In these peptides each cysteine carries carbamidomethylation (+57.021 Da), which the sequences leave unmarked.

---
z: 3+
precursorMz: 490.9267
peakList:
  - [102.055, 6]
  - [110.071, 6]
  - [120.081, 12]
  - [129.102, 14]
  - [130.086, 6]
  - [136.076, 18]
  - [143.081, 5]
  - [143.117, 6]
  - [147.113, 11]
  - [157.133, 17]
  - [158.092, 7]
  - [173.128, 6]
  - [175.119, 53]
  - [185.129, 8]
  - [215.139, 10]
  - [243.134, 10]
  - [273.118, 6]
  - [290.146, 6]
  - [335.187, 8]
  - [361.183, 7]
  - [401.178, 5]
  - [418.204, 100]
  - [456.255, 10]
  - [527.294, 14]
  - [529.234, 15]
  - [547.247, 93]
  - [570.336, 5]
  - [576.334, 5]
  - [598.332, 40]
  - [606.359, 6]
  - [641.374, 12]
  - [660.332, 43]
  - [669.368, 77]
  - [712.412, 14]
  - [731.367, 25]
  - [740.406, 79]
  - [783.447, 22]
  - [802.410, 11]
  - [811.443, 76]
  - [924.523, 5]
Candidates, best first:
1. ARLDAAAAALEGADR | 99%
Mass error: -0.3 ppm
Backbone bonds with an ion: 11 of 14
Source protein: DUF1993 domain-containing protein (BJF96_g6970, A0A2J8BYC1)
Neutral mass: 1469.758 Da
Explained peaks: y_1+ +R at 175.119, y_2+ +D at 290.146, y_3+ +A at 361.183, y_4+ +G at 418.204, y_5+ +E at 547.247, y_6+ +L at 660.332, y_7+ +A at 731.367, y_8+ +A at 802.410, b_4+ at 456.255, b_5+ +A at 527.294, b_6+ +A at 598.332, b_7+ +A at 669.368, b_7++ at 335.187, b_8+ +A at 740.406, b_9+ +A at 811.443, b_10+ +L at 924.523, y_1-NH3+ at 158.092, y_2-NH3+ at 273.118, y_4-NH3+ at 401.178, y_5-H2O+ at 529.234, a_6+ at 570.336, a_7+ at 641.374, a_8+ at 712.412, a_9+ at 783.447, int(AA) at 143.081, int(AL-CO) at 157.133, int(AL) at 185.129, int(LE-CO) at 215.139, int(LE) at 243.134, immonium E at 102.055

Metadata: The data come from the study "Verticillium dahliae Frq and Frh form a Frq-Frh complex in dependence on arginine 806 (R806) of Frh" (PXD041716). Species: Verticillium dahliae JR2. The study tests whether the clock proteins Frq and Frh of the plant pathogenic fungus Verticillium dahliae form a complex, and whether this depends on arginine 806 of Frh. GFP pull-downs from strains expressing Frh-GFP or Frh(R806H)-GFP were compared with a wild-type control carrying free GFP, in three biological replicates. Experimental condition: strain: JR2; material: mycelium; medium: simulated xylem medium; time: 2 days; extract: GFP pull-down eluate. Proteins were subjected to digestion with trypsin. Mass spectrometer: Q Exactive HF. The peak lists were processed by MaxQuant, which moves fragments of known charge to their 1+ m/z.